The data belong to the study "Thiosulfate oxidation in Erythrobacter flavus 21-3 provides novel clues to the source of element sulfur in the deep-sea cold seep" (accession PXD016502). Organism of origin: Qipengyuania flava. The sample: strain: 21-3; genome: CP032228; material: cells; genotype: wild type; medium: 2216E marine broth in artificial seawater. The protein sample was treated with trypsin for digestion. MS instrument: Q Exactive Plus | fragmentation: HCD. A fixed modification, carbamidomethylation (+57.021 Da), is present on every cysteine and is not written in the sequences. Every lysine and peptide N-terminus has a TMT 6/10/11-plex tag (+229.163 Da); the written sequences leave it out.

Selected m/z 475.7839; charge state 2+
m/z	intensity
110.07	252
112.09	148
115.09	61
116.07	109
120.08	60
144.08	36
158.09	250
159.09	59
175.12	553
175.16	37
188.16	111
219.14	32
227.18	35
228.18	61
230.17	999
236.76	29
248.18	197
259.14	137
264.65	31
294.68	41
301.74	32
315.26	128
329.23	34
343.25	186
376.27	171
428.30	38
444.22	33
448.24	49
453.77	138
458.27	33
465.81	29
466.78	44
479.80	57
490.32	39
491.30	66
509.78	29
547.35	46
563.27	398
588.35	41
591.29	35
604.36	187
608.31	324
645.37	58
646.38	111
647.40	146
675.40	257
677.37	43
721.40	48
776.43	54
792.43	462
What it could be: {"IFGGATR": 0.99}
PTMs: only the fixed ones
Mass error: -1.6 ppm
Intensity explained: 54%
Backbone bonds with an ion: 6 of 6
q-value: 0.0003
Protein match: Universal stress protein (D0Y83_07775, A0A3T1CHB1)
Order not shown by the fragments: none
Annotation:
112.09: immonium R-NH3
120.08: immonium F
158.09: y1-NH3
175.12: y1
230.17: cleaved tag
259.14: y2-NH3
315.26: a1
343.25: b1
444.22: y5-NH3
466.78: prec-H2O++
490.32: b2
547.35: b3
591.29: y6-NH3
604.36: b4
608.31: y6
647.40: a5
675.40: b5